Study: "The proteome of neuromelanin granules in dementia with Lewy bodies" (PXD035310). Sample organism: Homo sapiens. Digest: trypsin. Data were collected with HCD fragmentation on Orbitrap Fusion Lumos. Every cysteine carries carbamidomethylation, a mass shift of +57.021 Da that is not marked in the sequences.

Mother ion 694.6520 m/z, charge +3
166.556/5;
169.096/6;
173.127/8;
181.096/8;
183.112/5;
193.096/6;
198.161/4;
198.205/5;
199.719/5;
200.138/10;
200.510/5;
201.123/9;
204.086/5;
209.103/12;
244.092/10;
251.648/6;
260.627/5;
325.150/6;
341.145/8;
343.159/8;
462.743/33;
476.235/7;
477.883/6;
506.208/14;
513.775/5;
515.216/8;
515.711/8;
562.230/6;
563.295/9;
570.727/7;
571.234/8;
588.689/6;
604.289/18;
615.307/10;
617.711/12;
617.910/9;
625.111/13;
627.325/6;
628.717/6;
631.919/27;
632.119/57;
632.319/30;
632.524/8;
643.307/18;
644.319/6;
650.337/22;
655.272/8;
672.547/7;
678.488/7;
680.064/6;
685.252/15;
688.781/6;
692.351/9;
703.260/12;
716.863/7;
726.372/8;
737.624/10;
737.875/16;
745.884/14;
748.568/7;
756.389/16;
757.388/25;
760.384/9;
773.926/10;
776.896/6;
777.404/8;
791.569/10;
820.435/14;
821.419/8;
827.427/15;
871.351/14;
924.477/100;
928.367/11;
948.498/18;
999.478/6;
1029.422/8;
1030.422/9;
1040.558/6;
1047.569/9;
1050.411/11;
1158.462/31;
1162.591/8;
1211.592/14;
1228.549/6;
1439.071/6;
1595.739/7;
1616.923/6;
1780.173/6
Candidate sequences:
1) ECRPCPAGTEPALGFEYK 0.90
Chemical formula: C90H136N24O29S2; Theoretical neutral mass: 2080.9346 Da; Precursor error: -0.2 ppm; Protein match: Endosome/lysosome-associated apoptosis and autophagy regulator family member 2 (ELAPOR2, A8MWY0); Location: 424-441; Species: Homo sapiens; Precursor neutral mass: 2080.934 Da; Order taken from the database: E1-C5, P6-A7, G14-K18
Peaks accounted for: y8 2+ = 462.743, b9-H2O 2+ = 506.208, b9 2+ = 515.216, b10-H2O 2+ = 570.727, b10-H2O 2+ iso1 = 571.234, int(PALGFE) = 615.307, y5 = 643.307, b12-NH3 2+ = 655.272, b5-H2O = 685.252, b5 = 703.260, y6 = 756.389, y7 = 827.427, b7 = 871.351, y8 = 924.477, b8 = 928.367, b9 = 1029.422, b9 iso1 = 1030.422, b10 = 1158.462, y11 = 1211.592
Another precursor seems to contribute: ENVVQSVTSVAEK (2+), giving b2 = 244.092, b3 = 343.159, y8 = 820.435, y9 = 948.498, y10 = 1047.569